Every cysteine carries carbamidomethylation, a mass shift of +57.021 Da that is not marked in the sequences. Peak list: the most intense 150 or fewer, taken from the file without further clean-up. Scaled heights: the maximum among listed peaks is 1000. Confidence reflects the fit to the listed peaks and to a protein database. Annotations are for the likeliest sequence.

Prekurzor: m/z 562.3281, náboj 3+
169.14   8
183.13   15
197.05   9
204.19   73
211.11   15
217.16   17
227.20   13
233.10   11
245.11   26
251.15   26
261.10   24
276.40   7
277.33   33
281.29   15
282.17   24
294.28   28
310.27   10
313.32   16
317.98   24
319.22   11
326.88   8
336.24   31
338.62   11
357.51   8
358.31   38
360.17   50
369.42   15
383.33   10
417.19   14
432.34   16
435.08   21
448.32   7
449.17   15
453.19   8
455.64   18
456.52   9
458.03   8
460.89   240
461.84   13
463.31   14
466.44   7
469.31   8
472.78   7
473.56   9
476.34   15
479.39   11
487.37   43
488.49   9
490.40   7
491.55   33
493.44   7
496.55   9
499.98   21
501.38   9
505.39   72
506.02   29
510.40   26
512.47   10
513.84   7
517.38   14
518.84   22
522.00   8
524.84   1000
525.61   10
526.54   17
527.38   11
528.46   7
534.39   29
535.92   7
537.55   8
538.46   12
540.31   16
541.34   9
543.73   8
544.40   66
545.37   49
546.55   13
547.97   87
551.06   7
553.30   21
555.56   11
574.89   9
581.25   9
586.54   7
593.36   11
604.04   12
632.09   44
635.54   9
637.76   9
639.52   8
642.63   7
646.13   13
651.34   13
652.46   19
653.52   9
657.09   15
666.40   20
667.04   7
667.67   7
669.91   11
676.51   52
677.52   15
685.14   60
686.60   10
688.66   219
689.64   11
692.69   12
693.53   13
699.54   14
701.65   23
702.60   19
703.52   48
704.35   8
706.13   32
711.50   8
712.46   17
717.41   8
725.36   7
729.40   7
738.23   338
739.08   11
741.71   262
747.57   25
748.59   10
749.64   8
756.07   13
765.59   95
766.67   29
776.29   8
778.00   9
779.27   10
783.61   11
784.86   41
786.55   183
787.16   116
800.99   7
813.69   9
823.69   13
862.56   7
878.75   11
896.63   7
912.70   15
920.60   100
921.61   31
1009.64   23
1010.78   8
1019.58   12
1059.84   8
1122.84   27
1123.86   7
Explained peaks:
204.19	y2 +GK
676.51	y6
920.60	y8 +PF
460.89	y8 2+
632.09	y11 2+ +DKV
688.66	y12 2+ +L
738.23	y13 2+ +V
786.55	y14 2+ +P
524.84	y14 3+
765.59	b7
1009.64	b9 +PF
505.39	b9 2+
1122.84	b10 +L
741.71	b13 2+ +PFD
747.57	b7-H2O
677.52	y6 M+1
748.59	b7-H2O M+1
766.67	b7 M+1
921.61	y8 M+1
1010.78	b9 M+1
1123.86	b10 M+1
Ranking:
* IPVLDKVPFLPFDGK (99%)
Modifications: none
Calculated mass: 1683.9600 Da
Precursor mass error: +1.5 ppm
Intensity explained: 57%
Protein's organism: Staphylococcus aureus
Measured neutral mass: 1683.962 Da

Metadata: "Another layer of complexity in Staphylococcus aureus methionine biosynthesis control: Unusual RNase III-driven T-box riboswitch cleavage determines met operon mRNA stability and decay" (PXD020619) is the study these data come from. Origin (species): Staphylococcus aureus subsp. aureus str. Newman. Conditions of this sample: strain: Newman; material: cells; medium: chemically defined medium without methionine; treatment: methionine addition after methionine deprivation; dose: 10 mM methionine; time: 240 min after methionine addition; method: Orbitrap Elite, label-free. The enzyme used for digestion was trypsin. Dissociation method: CID. Low-resolution MS/MS; allow 0.5 m/z on fragment masses.